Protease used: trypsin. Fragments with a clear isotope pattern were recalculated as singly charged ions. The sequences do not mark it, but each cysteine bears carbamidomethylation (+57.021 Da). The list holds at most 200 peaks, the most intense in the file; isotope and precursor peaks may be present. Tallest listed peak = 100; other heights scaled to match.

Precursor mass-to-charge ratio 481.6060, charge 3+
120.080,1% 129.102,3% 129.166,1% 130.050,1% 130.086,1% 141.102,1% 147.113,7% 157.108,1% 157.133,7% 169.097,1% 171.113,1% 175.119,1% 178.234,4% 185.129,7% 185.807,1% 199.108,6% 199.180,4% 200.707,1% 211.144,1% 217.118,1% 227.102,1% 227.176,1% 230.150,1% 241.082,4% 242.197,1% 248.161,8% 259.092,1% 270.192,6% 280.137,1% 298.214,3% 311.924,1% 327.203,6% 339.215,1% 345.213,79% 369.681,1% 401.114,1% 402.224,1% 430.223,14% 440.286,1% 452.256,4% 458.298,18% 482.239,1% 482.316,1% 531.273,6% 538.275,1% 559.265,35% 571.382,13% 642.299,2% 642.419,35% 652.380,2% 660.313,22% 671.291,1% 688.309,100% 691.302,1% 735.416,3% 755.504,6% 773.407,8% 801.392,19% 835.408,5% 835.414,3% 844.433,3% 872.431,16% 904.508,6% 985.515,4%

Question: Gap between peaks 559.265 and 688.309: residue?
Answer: A residue mass of 129.043, that of glutamate (E), matches the observed gap of 129.044.

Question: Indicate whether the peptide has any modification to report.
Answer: No reportable modification.

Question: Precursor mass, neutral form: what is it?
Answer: Taking the proton mass 1.00728 off the m/z and then multiplying by 3 gives 1441.796 Da.

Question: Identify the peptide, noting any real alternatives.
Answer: RICEEIAIIPTK (prob. 99%)

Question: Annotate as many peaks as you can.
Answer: 129.102 is y1-H2O, 130.086 is y1-NH3, 147.113 is y1, 157.133 is internal IA-CO, 171.113 is internal PT-CO, 185.129 is internal IA, 199.108 is internal PT, 199.180 is internal II-CO, 211.144 is internal IP, 227.176 is internal II, 230.150 is y2-H2O, 241.082 is internal EE-H2O, 242.197 is a2, 248.161 is y2, 259.092 is internal EE, 270.192 is b2, 280.137 is b4^2+, 298.214 is internal IAI, 327.203 is y3-H2O, 345.213 is y3, 402.224 is a3, 430.223 is b3, 440.286 is y4-H2O, 458.298 is y4, 531.273 is a4, 559.265 is b4, 571.382 is y5, 642.419 is y6, 660.313 is a5, 688.309 is b5, 755.504 is y7, 801.392 is b6, 844.433 is a7, 872.431 is b7, 985.515 is b8

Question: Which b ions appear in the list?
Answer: b2, b3, b4, b5, b6, b7 and b8.

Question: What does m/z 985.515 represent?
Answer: m/z 985.515 = b8; the first 8 residues (RICEEIAI), charge 1+.

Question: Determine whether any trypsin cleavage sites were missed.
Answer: 1 (after R1).

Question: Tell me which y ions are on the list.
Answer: y1, y2, y3, y4, y5, y6 and y7.